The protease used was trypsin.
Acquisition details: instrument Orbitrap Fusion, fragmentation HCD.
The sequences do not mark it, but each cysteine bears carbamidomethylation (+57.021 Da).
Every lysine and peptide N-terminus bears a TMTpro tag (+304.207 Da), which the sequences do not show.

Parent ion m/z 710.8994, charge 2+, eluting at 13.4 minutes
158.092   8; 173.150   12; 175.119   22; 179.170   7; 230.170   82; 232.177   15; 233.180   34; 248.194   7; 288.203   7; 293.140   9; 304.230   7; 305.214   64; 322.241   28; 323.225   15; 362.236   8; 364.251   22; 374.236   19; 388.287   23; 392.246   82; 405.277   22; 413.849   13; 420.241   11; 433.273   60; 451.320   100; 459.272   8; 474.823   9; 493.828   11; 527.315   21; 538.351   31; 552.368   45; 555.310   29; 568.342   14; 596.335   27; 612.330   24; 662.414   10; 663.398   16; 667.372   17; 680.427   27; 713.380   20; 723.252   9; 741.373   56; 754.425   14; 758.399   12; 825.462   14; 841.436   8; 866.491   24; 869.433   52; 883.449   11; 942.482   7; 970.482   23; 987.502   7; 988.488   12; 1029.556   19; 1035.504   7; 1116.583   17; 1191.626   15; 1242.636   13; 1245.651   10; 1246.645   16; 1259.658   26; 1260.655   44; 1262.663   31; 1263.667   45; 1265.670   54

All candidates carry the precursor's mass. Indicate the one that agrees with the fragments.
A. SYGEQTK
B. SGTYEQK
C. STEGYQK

Answer: A

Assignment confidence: 99%
What each peak is: 451.320 -> y1 +K, 552.368 -> y2 +T, 680.427 -> y3 +Q, 866.491 -> y5 +GE, 1029.556 -> y6 +Y, 392.246 -> b1 +S, 555.310 -> b2 +Y, 612.330 -> b3 +G, 741.373 -> b4 +E, 869.433 -> b5 +Q, 970.482 -> b6 +T, 662.414 -> y3-H2O, 663.398 -> y3-NH3, 364.251 -> a1, 527.315 -> a2, 713.380 -> a4, 841.436 -> a5, 942.482 -> a6, 305.214 -> whole tag